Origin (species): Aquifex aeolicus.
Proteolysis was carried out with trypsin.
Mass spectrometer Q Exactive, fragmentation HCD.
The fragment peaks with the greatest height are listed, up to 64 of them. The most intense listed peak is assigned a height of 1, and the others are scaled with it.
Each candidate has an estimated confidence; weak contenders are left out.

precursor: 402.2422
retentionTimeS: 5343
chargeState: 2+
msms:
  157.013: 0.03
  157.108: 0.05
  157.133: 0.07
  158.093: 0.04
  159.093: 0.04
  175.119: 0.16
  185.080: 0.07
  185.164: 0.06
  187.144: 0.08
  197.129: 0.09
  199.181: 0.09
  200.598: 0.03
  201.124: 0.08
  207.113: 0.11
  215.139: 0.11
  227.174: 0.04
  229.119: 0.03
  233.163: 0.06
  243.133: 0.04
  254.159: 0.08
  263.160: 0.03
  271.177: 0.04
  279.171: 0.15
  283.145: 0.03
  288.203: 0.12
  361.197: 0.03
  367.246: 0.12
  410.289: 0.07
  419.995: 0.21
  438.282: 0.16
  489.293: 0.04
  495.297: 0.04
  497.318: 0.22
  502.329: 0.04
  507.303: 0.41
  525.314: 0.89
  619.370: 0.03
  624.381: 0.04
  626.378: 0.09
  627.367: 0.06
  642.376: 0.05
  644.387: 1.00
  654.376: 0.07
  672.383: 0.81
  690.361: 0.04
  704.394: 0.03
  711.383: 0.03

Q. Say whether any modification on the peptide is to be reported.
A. No, none.

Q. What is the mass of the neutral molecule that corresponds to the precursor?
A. By the relation M = (m/z − 1.00728) × 2, M is 802.470 Da.

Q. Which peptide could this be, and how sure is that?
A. RPIASFL
Probability correct: 95%
Could also be: -

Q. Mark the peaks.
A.
| m/z | ion |
|---|---|
| 279.171 | y2 |
| 254.159 | b2 |
| 367.246 | b3 |
| 438.282 | b4 |
| 525.314 | b5 |
| 263.160 | b5^2 |
| 672.383 | b6 |
| 507.303 | b5-H2O |
| 654.376 | b6-H2O |
| 410.289 | a4 |
| 497.318 | a5 |
| 644.387 | a6 |

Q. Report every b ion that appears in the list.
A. b2, b3, b4, b5 and b6.